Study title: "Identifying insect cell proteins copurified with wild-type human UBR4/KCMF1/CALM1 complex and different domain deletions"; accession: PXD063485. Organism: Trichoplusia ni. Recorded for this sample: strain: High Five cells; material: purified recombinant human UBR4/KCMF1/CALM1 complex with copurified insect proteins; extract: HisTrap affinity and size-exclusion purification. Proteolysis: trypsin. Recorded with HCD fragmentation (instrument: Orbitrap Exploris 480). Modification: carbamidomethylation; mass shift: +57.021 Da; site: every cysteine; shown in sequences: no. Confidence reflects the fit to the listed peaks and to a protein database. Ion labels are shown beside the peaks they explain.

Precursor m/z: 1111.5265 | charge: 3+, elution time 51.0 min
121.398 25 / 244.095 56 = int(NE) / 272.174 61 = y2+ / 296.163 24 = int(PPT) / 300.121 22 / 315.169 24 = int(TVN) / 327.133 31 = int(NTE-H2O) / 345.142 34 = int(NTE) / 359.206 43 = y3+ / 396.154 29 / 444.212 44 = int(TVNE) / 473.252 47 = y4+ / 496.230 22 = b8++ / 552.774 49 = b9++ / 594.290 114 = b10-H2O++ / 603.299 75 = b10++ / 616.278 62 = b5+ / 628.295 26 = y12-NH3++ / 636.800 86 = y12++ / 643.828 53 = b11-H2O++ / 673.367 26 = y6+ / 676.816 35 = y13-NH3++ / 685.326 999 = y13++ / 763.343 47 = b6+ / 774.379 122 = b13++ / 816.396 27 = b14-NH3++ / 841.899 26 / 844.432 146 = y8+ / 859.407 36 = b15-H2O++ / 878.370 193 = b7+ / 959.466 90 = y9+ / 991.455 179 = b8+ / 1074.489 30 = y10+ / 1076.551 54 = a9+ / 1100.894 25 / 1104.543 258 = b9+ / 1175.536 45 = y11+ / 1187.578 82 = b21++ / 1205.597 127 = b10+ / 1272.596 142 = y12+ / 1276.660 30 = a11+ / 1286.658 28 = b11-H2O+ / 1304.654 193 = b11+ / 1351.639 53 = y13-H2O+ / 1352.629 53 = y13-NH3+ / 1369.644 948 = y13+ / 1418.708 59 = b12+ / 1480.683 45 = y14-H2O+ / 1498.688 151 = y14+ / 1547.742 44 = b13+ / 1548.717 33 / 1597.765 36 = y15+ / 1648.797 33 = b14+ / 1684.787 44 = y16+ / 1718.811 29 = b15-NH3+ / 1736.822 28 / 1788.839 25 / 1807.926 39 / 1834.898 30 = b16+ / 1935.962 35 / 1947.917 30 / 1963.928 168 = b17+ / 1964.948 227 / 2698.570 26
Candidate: RDNTEFDLLTVNETSVEPPTDDGNSINSPR
Reliability: firm
Molecular formula: C138H218N40O56
Explained intensity: 90%
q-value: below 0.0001
From protein: Eukaryotic translation initiation factor 3 subunit D (LOC113492047, A0A7E5VA16)
Residues: 277-306
Taxon: Trichoplusia ni
Neutral mass: 3331.558 Da
Order taken from the database: R1-E5, G23-N24, S25-I26, P29-R30